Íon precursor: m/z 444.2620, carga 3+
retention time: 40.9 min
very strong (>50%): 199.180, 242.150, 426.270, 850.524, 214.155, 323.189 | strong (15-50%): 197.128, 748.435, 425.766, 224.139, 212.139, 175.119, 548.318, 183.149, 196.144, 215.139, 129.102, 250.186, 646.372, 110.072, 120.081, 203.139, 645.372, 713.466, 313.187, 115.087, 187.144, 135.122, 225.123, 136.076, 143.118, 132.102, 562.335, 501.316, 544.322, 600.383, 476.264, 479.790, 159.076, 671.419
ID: TGTLPISVTWKK (confidence 75%) or another sequence or form (confidence 25%)
Observed mass: 1329.764 Da
Ion assignments:
129.102: y1-H2O
159.076: b2
479.790: y8²⁺
544.322: y4-H2O
562.335: y4
748.435: y6

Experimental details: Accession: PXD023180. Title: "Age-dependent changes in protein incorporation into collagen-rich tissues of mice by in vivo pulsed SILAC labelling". The origin of the sample is Mus musculus. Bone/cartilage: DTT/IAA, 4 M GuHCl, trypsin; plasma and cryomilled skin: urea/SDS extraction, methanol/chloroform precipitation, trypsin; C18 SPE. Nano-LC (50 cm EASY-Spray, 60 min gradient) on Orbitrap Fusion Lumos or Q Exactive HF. Sample details: treatment: pulsed SILAC heavy lysine diet. For digestion, trypsin was used. These are HCD spectra.